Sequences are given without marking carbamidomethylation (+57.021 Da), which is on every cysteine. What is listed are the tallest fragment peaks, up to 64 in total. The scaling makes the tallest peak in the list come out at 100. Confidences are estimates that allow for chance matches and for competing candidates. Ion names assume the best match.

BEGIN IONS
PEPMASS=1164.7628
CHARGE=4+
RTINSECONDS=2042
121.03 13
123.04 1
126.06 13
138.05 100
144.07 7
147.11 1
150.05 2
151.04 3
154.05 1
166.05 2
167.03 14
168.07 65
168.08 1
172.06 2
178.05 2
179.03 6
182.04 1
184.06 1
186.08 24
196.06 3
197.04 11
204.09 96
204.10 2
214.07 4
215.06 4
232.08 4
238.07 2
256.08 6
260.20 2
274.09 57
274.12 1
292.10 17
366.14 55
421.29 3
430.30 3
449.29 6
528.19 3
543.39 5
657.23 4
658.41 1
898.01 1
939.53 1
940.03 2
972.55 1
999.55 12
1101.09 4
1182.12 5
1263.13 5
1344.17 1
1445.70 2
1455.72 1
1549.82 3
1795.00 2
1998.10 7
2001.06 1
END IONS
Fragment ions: 138.05 = ox HexNAc fragment, 144.07 = ox HexNAc fragment, 147.11 = y1, 168.07 = ox HexNAc-2H2O, 186.08 = ox HexNAc-H2O, 204.09 = ox HexNAc, 260.20 = y2, 274.09 = ox NeuAc-H2O, 292.10 = ox NeuAc, 366.14 = ox HexHexNAc, 421.29 = a4, 430.30 = y4, 449.29 = b4, 528.19 = ox Hex2HexNAc, 543.39 = y5, 657.23 = ox HexHexNAcNeuAc, 658.41 = y6, 898.01 = Y0²⁺, 999.55 = Y1²⁺, 1101.09 = Y2²⁺, 1182.12 = Y3²⁺, 1263.13 = Y4²⁺, 1344.17 = Y5²⁺, 1795.00 = Y0, 1998.10 = Y1
Proposed peptide: VVLHPN[Glycan:HexNAc5Hex6NeuAc3]YSQVDIGLIK (confidence 90%)
Precursor mass error: +3.9 ppm; Intensity explained: 81%; Bonds covered: 6 of 15; From protein: Haptoglobin (HP, P00738); Species: Homo sapiens; Order not fixed by the main ion series: V1-H4, P5-V10, G13-L14

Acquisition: The sample is from Homo sapiens. Sample details: material: serum; clinical group: HLA-conferred type 1 diabetes risk; time: time of delivery. Peptides were produced with trypsin as the protease. Data were collected with HCD fragmentation on Q Exactive HF.